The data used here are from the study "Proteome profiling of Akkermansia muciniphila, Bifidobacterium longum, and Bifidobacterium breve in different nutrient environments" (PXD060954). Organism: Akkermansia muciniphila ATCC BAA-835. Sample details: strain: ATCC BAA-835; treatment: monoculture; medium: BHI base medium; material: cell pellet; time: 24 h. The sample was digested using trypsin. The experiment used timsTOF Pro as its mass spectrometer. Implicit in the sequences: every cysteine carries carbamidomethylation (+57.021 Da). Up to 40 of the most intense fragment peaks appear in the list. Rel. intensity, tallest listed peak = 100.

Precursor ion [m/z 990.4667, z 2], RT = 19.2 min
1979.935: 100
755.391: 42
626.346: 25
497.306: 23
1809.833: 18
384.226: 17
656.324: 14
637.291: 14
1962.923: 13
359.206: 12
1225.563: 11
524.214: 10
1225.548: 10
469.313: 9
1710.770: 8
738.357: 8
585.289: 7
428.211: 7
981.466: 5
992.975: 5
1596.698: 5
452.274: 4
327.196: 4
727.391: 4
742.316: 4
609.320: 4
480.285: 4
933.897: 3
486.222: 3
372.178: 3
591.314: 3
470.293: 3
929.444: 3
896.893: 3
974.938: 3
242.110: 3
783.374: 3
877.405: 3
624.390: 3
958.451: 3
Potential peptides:
1. AVVNIEEPQDTFLDM[+15.9949]SR [99%]
PTMs: oxidation on M15
Share of listed intensity explained: 75%
Bonds covered: 8 of 16
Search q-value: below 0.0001
Source protein: Beta-galactosidase (Amuc_0771, B2UQ71)
Taxon: Akkermansia muciniphila
Precursor neutral mass: 1978.919 Da
Stretches of unproven order: A1-V2, P8-F12, D14-R17
Identified fragments: 524.214 = y4; 637.291 = y5 +L; 1225.548 = y10; 742.316 = y12^2 +EE; 1596.698 = y13 +I; 1710.770 = y14 +N; 1809.833 = y15 +V; 384.226 = b4; 497.306 = b5 +I; 626.346 = b6 +E; 755.391 = b7 +E; 896.893 = y15-NH3^2; 480.285 = b5-NH3; 609.320 = b6-NH3; 738.357 = b7-NH3; 469.313 = a5; 727.391 = a7; 981.466 = p-H2O^2; 1979.935 = p; 372.178 = internal-IEE; 486.222 = internal-NIEE